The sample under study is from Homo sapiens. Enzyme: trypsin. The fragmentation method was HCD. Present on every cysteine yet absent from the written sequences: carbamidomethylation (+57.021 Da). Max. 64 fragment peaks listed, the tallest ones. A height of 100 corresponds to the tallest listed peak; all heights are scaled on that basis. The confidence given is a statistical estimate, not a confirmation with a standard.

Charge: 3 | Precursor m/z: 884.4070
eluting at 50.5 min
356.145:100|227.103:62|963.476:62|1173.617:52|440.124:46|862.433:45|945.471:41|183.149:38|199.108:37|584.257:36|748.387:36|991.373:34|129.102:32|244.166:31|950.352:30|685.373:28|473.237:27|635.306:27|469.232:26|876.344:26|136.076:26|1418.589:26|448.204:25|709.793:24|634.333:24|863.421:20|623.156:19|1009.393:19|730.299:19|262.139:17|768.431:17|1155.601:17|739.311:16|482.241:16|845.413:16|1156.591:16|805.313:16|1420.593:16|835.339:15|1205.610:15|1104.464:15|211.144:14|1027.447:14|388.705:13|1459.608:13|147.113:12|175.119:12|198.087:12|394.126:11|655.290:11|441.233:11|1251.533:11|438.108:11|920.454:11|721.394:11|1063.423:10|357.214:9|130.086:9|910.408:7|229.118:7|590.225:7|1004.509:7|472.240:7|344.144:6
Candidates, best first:
- KLDDYLNTPLPEEIDANTCGEDK as its M+1 isotope | very likely
Elemental formula: C112H176N28O44S
From protein: Chloride intracellular channel protein 5 (CLIC5, Q9NZA1)
Protein positions: 306-328
Taxon: Homo sapiens
Precursor neutral mass: 2650.199 Da (M+1 peak)
Residues the ladder does not order: K1-D3, P9-L10, P11-E12, E13-I14, D15-C19, G20-E21
What each peak is:
356.145:100 internal PEE|227.103:62 internal PE|963.476:62 b8+|1173.617:52 b10+|440.124:46 unassigned|862.433:45 b7+|945.471:41 b8-H2O+|183.149:38 internal PL-CO|199.108:37 internal TP|584.257:36 internal PEEID|748.387:36 b6+|991.373:34 y9-H2O+|129.102:32 y1-H2O+|244.166:31 unassigned|950.352:30 unassigned|685.373:28 unassigned|473.237:27 b8-H2O++|635.306:27 b5+|469.232:26 internal LPEE|876.344:26 y8-H2O+|136.076:26 immonium Y|1418.589:26 unassigned|448.204:25 y4+|709.793:24 unassigned|634.333:24 unassigned|863.421:20 unassigned|623.156:19 unassigned|1009.393:19 y9+|730.299:19 y13-H2O++|262.139:17 y2+|768.431:17 unassigned|1155.601:17 b10-H2O+|739.311:16 y13++|482.241:16 b8++|845.413:16 b7-NH3+|1156.591:16 b10-NH3+|805.313:16 y7-H2O+|1420.593:16 unassigned|835.339:15 unassigned|1205.610:15 unassigned|1104.464:15 y10-H2O+|211.144:14 internal PL|1027.447:14 unassigned|388.705:13 unassigned|1459.608:13 y13-H2O+|147.113:12 y1+|175.119:12 unassigned|198.087:12 unassigned|394.126:11 internal DDY|655.290:11 internal PEEIDA|441.233:11 unassigned|1251.533:11 y11+|438.108:11 unassigned|920.454:11 unassigned|721.394:11 unassigned|1063.423:10 unassigned|357.214:9 b3+|130.086:9 y1-NH3+|910.408:7 unassigned|229.118:7 internal LD|590.225:7 y5-H2O+|1004.509:7 unassigned|472.240:7 b4+|344.144:6 internal LDD